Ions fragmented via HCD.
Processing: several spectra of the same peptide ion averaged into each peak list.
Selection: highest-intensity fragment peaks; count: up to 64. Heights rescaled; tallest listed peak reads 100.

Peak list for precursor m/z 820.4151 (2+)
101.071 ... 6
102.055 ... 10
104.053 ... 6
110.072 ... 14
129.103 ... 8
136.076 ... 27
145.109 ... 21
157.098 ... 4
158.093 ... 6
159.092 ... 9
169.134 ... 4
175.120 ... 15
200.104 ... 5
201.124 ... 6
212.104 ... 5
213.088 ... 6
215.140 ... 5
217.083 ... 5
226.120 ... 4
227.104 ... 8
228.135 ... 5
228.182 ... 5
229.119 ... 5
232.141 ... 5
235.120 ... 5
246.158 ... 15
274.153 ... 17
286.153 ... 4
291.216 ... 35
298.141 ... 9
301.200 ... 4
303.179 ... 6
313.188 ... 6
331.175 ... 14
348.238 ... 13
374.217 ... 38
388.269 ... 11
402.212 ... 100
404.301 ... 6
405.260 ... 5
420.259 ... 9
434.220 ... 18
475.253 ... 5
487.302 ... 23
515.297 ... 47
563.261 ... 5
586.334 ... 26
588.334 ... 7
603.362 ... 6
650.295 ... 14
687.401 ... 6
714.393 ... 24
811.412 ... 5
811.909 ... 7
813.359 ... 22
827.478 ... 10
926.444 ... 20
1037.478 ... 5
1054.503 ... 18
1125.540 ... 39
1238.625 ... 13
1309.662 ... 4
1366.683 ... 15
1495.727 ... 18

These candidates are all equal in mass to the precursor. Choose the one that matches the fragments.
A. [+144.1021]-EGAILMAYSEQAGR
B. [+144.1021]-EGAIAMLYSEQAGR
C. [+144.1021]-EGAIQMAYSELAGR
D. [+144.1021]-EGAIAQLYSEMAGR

Final answer: D, [+144.1021]-EGAIAQLYSEMAGR. Number of matched b and y ions: 12 for A, 14 for B, 12 for C and 20 for D.

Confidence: near certain
Fragment matches: 101.071 = imm(Q), 102.055 = imm(E), 104.053 = imm(M), 136.076 = imm(Y), 145.109 = intact tag, 158.093 = y1-17, 175.120 = y1, 200.104 = internal AQ, 217.083 = internal SE, 232.141 = y2, 246.158 = a1, 274.153 = b1, 286.153 = y3-17, 303.179 = y3, 313.188 = internal IAQ, 331.175 = b2, 374.217 = a3, 402.212 = b3, 434.220 = y4, 487.302 = a4, 515.297 = b4, 563.261 = y5, 586.334 = b5, 650.295 = y6, 714.393 = b6, 811.412 = p-18^2+, 811.909 = p-17^2+, 813.359 = y7, 827.478 = b7, 926.444 = y8, 1037.478 = y9-17, 1054.503 = y9, 1125.540 = y10, 1238.625 = y11, 1309.662 = y12, 1366.683 = y13